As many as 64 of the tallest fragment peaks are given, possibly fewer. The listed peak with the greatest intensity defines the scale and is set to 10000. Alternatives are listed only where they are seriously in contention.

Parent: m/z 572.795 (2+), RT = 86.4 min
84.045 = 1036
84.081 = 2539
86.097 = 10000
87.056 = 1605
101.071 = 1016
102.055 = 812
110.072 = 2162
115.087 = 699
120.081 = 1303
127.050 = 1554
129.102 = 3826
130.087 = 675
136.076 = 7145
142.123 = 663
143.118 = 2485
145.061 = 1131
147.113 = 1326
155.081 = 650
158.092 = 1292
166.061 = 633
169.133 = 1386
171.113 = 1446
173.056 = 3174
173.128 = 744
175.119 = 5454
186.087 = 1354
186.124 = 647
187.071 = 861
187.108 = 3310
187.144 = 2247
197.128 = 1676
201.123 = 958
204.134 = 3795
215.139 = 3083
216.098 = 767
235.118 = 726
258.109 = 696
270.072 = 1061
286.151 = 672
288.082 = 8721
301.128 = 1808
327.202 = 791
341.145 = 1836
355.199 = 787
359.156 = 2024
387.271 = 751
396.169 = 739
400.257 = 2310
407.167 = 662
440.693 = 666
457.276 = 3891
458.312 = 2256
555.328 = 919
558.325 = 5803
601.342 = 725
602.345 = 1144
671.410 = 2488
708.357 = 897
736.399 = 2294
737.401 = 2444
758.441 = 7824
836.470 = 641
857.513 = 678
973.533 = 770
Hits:
  GDDVSITGPVGK - confident
Mods: none
Molecular formula: C48H81N13O19
Monoisotopic mass: 1143.5772 Da
Intensity explained: 58%
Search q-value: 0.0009
Measured neutral mass: 1143.575 Da
Marked peaks:
147.113: y1
204.134: y2
400.257: y4
457.276: y5
558.325: y6
671.410: y7
758.441: y8
857.513: y9
173.056: b2
288.082: b3
129.102: y1-H2O
130.087: y1-NH3
186.124: y2-H2O
187.108: y2-NH3
327.202: y7-H2O²⁺
270.072: b3-H2O
145.061: a2
155.081: internal GP
169.133: internal PV-CO
173.128: internal SI-CO
187.144: internal IT-CO
197.128: internal PV
201.123: internal SI
215.139: internal IT
355.199: internal TGPV
84.081: immonium K-NH3
86.097: immonium L/I

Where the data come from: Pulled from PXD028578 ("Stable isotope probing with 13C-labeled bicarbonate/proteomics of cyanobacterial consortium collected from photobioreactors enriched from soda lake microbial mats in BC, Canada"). Digestion was done with trypsin. For these measurements the instrument was Q Exactive and fragmentation was done by HCD.